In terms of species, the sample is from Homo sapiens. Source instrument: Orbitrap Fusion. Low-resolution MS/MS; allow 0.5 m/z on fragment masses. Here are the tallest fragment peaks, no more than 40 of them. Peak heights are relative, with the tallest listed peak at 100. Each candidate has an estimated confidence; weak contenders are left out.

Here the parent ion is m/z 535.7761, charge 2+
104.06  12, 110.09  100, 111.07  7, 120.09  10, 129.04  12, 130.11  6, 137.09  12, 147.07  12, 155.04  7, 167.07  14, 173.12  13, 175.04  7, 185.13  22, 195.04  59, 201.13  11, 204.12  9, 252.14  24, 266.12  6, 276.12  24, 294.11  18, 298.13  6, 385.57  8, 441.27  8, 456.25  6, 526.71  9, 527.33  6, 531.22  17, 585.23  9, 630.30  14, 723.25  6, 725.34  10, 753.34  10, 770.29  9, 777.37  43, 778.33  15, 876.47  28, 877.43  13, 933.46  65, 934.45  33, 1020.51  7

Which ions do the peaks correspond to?
185.13 y1 +R[Label:13C(6)15N(4)] | 531.22 y5 | 630.30 y6 +V | 777.37 y7 +F | 876.47 y8 +V | 933.46 y9 +G | 195.04 b2 +HG | 294.11 b3 +V | 441.27 b4 +F | 298.13 y2-H2O | 456.25 y4-H2O | 276.12 b3-H2O | 167.07 a2 or y1-H2O | 526.71 precursor-H2O++ | 104.06 imm. M | 120.09 imm. F | 778.33 y7 iso1 | 877.43 y8 iso1 | 934.45 y9 iso1

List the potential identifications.
HGVFVGSAMR[Label:13C(6)15N(4)] (very strong, 99%)

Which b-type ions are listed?
b2, b3 and b4.

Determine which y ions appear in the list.
y1, y5, y6, y7, y8 and y9.